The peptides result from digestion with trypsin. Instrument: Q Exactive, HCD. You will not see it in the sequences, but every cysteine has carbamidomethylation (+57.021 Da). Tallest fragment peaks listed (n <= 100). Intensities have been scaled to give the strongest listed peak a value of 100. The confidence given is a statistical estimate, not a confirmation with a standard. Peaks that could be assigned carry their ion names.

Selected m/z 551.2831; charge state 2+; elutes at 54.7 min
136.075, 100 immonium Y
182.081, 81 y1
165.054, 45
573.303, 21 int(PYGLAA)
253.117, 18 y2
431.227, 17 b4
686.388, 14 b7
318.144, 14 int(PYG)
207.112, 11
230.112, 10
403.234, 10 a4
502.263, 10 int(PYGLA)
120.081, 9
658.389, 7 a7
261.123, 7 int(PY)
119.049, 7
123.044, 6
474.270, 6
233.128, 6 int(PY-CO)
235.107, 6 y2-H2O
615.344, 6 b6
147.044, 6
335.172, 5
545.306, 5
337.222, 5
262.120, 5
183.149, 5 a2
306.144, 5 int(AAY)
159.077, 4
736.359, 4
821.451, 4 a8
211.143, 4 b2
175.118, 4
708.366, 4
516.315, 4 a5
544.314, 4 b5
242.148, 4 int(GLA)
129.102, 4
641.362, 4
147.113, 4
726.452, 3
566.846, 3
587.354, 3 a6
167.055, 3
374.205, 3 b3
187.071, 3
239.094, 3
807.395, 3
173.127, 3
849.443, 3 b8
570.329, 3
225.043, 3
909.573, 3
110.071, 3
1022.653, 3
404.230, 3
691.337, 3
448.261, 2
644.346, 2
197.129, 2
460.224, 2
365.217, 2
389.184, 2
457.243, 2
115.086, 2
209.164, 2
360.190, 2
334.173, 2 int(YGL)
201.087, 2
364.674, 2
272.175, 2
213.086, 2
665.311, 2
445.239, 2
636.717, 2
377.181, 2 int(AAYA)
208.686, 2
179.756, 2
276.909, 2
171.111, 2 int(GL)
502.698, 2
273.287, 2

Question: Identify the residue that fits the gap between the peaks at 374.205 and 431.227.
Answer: Subtraction gives 57.022, which matches the residue mass of glycine (G) (57.021).

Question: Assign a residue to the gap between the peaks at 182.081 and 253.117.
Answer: Gap of 71.036 observed, consistent with residue mass 71.037 for alanine (A).

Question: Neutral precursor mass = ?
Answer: Take the m/z, subtract 1.00728, multiply what remains by 2, and you get 1100.552 Da.

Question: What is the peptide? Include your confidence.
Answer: LPYGLAAYAY (0.99)

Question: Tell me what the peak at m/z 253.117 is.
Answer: m/z 253.117 corresponds to y2, i.e. the last 2 residues (AY), charge 1+.

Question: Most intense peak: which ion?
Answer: That's immonium Y at m/z 136.075, in other words the immonium ion of tyrosine.

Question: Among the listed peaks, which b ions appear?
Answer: b2, b3, b4, b5, b6, b7 and b8.

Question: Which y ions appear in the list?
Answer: y1 and y2.